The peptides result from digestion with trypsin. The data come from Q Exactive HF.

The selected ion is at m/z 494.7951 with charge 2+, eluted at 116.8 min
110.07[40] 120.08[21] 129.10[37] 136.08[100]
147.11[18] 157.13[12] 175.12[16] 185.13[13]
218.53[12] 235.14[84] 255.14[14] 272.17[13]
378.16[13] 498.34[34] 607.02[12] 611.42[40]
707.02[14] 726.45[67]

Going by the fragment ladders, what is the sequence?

The uncharged mass of the precursor at m/z 494.7951 (2+) is 987.576 Da.

Reading from the C-terminal end, the y series starts at water plus a proton (19.018):
y1 175.12: +156.10 = R
y2 272.17: +97.05 = P
y4 498.34: +226.17 = a gap consistent with L/I + L/I
y5 611.42: +113.08 = L/I
y6 726.45: +115.03 = D
What remains between the final y ion and the whole peptide (MH+)? 262.13 = possibly V + Y

The steps fix [262.13 Da]DL[226.17 Da]PR, where a mass stands for residues that they leave open. L is written for L/I.

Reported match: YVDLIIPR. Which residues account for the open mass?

The gap of 262.13 is YV, calculated 262.132.
The gap of 226.17 is II, calculated 226.168.
The whole peptide comes to 987.575 Da, against 987.576 measured.

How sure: confident, 99%
Explained peaks:
ion	m/z
y1+	175.12
y2+	272.17
y4+	498.34
y5+	611.42
y6+	726.45
b3+	378.16
y2-NH3+	255.14
a2+	235.14
imm(Y)	136.08